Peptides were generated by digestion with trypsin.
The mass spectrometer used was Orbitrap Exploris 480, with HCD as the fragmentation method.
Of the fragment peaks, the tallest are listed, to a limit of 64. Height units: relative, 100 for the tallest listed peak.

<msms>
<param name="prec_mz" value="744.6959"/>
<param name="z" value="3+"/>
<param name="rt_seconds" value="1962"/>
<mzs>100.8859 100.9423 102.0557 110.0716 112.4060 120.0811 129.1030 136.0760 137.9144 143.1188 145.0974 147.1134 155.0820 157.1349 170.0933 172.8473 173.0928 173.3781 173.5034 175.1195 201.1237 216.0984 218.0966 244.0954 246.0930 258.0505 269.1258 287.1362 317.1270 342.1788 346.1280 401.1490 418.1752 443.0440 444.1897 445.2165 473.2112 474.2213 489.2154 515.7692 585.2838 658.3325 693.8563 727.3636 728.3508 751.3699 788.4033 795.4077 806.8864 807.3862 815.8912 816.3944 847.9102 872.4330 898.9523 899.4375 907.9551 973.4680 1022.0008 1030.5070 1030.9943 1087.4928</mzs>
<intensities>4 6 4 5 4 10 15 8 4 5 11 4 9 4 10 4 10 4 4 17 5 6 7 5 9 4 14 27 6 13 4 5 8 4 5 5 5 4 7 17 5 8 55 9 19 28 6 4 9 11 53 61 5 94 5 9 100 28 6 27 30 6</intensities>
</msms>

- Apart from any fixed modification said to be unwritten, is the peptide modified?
  Modifications to report: none.

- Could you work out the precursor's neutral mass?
  2231.066 Da, from (m/z − 1.00728) × 3.

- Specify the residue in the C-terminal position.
  R = arginine.

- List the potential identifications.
  #1 ATNMALEDAGLDLEQVDRDR (0.99)

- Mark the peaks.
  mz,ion
175.12,y1
788.40,y6
515.77,y8^2
658.33,y11^2
693.86,y12^2
751.37,y13^2
815.89,y14^2
872.43,y15^2
907.96,y16^2
973.47,y17^2
173.09,b2
287.14,b3
418.18,b4
489.22,b5
899.44,y7-H2O
806.89,y14-H2O^2
898.95,y16-H2O^2
155.08,b2-H2O
269.13,b3-H2O
401.15,b4-NH3
145.10,a2
216.10,TN internal
218.10,NM-CO internal
244.10,DAG internal
246.09,NM internal
317.13,NMA internal
445.22,MALE internal
102.06,imm E
807.39,y14-H2O^2 13C
816.39,y14^2 13C

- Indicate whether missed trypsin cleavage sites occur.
  Yes, 1: after R18.

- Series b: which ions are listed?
  b2, b3, b4 and b5.

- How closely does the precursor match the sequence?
  The theoretical value, m/z 744.6902, yields a relative error of +7.6 ppm.

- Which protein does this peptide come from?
  3-oxoacyl-[acyl-carrier-protein] synthase 2 (SAMN02745219_01232, A0A1M6EKQ5, Desulfofundulus thermosubterraneus), residues 80 to 99.